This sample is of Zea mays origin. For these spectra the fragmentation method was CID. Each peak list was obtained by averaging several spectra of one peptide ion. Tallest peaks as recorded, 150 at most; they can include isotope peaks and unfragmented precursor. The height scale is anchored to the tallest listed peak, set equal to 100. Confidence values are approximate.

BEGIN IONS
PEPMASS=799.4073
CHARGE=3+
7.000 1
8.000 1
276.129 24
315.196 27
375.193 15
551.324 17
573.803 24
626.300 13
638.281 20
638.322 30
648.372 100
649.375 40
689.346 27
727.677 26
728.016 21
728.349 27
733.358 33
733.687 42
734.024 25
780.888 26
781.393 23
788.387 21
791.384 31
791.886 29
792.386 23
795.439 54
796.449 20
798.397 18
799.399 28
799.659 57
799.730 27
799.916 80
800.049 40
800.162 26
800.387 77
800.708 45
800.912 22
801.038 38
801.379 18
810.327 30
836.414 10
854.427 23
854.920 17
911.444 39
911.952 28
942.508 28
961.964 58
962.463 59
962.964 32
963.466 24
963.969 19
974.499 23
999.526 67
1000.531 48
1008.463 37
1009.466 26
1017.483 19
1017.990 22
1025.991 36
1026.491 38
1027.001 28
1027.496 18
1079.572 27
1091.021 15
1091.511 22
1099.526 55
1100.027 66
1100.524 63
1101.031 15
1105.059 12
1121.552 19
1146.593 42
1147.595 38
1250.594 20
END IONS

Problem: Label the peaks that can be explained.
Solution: 315.196 = y3 +APK, 551.324 = y5 +HV, 648.372 = y6 +P, 795.439 = y7 +F, 942.508 = y8 +F, 999.526 = y9 +G, 1146.593 = y10 +F, 573.803 = y10++, 638.322 = y11++ +E, 780.888 = y14++ +GDI, 854.427 = y15++ +F, 911.444 = y16++ +N, 961.964 = y17++ +T, 1025.991 = y18++ +Q, 1099.526 = y19++ +F, 733.358 = y19+++, 689.346 = b6, 836.414 = b7 +F, 1008.463 = b9 +GD, 1121.552 = b10 +I, 1250.594 = b11 +E, 1017.483 = y18-NH3++, 1091.021 = y19-NH3++, 799.399 = precursor+++, 276.129 = int FQ, 375.193 = int VFQ, 649.375 = y6 isotope, 733.687 = y19+++ isotope, 734.024 = y19+++ 2nd isotope, 781.393 = y14++ isotope, 796.449 = y7 isotope, 799.730 = precursor+++ isotope, 854.920 = y15++ isotope, 911.952 = y16++ isotope, 962.463 = y17++ isotope, 962.964 = y17++ 2nd isotope, 963.466 = y17++ 3rd isotope, 1000.531 = y9 isotope, 1009.466 = b9 isotope, 1017.990 = y18-NH3++ isotope, 1026.491 = y18++ isotope, 1027.001 = y18++ 2nd isotope, 1027.496 = y18++ 3rd isotope, 1091.511 = y19-NH3++ isotope, 1100.027 = y19++ isotope, 1100.524 = y19++ 2nd isotope, 1101.031 = y19++ 3rd isotope, 1147.595 = y10 isotope

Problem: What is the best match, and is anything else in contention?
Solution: VVFQTNFGDIEFGFFPHVAPK - 0.99